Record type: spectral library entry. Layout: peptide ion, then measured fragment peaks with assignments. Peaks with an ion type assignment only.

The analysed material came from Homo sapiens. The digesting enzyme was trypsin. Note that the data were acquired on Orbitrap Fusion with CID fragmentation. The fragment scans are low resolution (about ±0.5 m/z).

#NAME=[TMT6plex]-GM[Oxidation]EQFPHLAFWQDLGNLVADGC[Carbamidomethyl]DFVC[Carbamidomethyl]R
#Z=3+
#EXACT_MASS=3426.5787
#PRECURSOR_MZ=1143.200
702.33 = 37.7 "b10^2"
838.34 = 32.9 "b5 or y6-H2O"
859.92 = 23.6 "b12^2"
913.34 = 71.2 "y7"
917.06 = 79.3 "b13^2"
1028.45 = 43.0 "y8"
1059.02 = 37.9 "b16^2"
1099.49 = 62.8 "y9"
1100.44 = 20.6 "y9+i"
1115.79 = 55.4 "b17^2"
1122.30 = 88.6 "y19^2"
1165.09 = 45.7 "b18^2"
1198.52 = 51.3 "y10"
1200.81 = 40.5 "b19^2"
1258.55 = 100.0 "b20^2"
1482.64 = 47.0 "y13"
1483.72 = 20.5 "y13+i"
1497.78 = 22.4 "y25^2 or b24^2"
1547.44 = 40.0 "b25^2"
1595.83 = 31.3 "y14"
1596.78 = 24.4 "y14+i"
Assignment confidence: 99%

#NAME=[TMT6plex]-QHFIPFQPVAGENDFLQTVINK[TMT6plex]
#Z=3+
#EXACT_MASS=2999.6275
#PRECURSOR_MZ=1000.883
490.39 = 22.3 "y2"
564.28 = 16.0 "b7^2"
603.52 = 95.0 "y3"
642.46 = 14.6 "b3"
662.55 = 22.3 "b9^2"
702.56 = 19.2 "y4"
755.53 = 68.1 "b4"
756.65 = 23.2 "b4+i"
803.52 = 28.0 "y5"
804.55 = 18.6 "y5+i"
905.70 = 24.3 "b14^2"
913.54 = 23.1 "y6-H2O"
931.46 = 25.8 "y6"
932.38 = 16.0 "y6+i"
937.77 = 42.0 "y15^2"
978.97 = 22.9 "b15^2"
1035.53 = 40.3 "b16^2"
1044.53 = 20.1 "y7"
1099.86 = 72.9 "b17^2"
1123.60 = 36.9 "y18^2"
1127.67 = 36.8 "b7"
1128.73 = 20.4 "b7+i"
1150.26 = 44.1 "b18^2"
1190.97 = 77.1 "b19-H2O^2"
1200.12 = 100.0 "b19^2"
1256.15 = 19.9 "b20^2"
1313.15 = 22.0 "b21^2 or y21-H2O^2"
1606.77 = 15.5 "y12"
Assignment confidence: 99%

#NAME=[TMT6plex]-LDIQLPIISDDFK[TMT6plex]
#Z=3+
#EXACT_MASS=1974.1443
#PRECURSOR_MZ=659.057
376.28 = 86.0 "y1"
377.22 = 19.4 "y1+i"
477.34 = 19.8 "y6^2"
523.32 = 47.2 "y2"
568.40 = 54.2 "b8^2"
582.41 = 74.8 "y8^2"
611.90 = 15.7 "b9^2"
726.96 = 81.6 "b11^2"
800.29 = 76.2 "b12^2"
812.53 = 100.0 "b5"
840.33 = 23.9 "y5"
953.52 = 21.3 "y6"
1022.61 = 22.7 "b7"
Assignment confidence: 99%

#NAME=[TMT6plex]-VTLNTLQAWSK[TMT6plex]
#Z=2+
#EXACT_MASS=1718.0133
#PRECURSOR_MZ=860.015
329.28 = 20.7 "b1"
376.20 = 24.3 "y1"
463.29 = 36.9 "y2"
543.30 = 22.5 "b3"
649.36 = 42.6 "y3"
657.32 = 19.6 "b4"
720.32 = 44.3 "y4"
758.46 = 26.9 "b5"
848.58 = 38.1 "y5"
851.27 = 100.0 "p-H2O^2"
961.59 = 27.2 "y6"
999.64 = 50.3 "b7"
1062.56 = 31.2 "y7"
1070.62 = 28.7 "b8"
1071.62 = 11.3 "b8+i"
1176.70 = 42.6 "y8"
1256.75 = 28.9 "b9"
1289.74 = 19.5 "y9"
1343.76 = 13.3 "b10"
1390.87 = 58.9 "y10"
Assignment confidence: 99%

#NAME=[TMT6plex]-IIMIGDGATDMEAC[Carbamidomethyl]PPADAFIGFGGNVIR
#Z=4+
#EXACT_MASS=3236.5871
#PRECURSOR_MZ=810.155
456.27 = 7.3 "b2"
558.28 = 8.7 "y5"
587.34 = 10.6 "b3"
609.00 = 14.5 "b10^2"
615.30 = 14.3 "y6"
700.43 = 18.3 "b4"
701.59 = 7.3 "b4+i"
762.33 = 10.0 "y7"
766.18 = 100.0 "y15^2"
801.38 = 8.9 "y8-H2O"
819.54 = 23.5 "y8"
820.53 = 8.2 "y8+i"
845.96 = 46.6 "y16^2"
854.76 = 24.0 "b14^2"
872.46 = 7.9 "b6"
945.96 = 12.1 "y18^2"
1000.56 = 10.2 "b8"
1001.61 = 7.1 "b8+i"
1011.82 = 13.6 "y19^2"
1069.22 = 7.2 "y20^2"
1080.39 = 9.2 "b19^2"
1216.59 = 9.4 "b10"
Assignment confidence: 99%

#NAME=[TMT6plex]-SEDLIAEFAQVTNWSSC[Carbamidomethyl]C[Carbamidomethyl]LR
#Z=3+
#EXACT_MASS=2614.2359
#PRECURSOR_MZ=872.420
448.17 = 8.9 "y3"
494.20 = 5.2 "b7^2"
603.55 = 17.8 "b9^2"
608.22 = 13.8 "y4"
695.26 = 18.4 "y5"
696.44 = 5.5 "y5+i"
717.03 = 35.6 "b11^2"
767.28 = 8.1 "b12^2"
782.37 = 26.9 "y6"
783.48 = 8.6 "y6+i"
787.33 = 9.7 "b5"
788.28 = 4.8 "b5+i"
858.48 = 5.0 "b6"
917.80 = 100.0 "b14^2"
961.22 = 12.6 "b15^2"
968.42 = 13.0 "y7"
987.48 = 17.5 "b7"
988.64 = 8.8 "b7+i"
1082.45 = 13.9 "y8"
1083.43 = 6.3 "y8+i"
1134.63 = 6.5 "b8"
1183.58 = 17.0 "y9"
1184.56 = 9.2 "y9+i"
1205.57 = 7.3 "b9"
1333.70 = 5.4 "b10"
1334.62 = 4.5 "b10+i"
1432.72 = 6.5 "b11"
1433.73 = 5.0 "b11+i"
Assignment confidence: 99%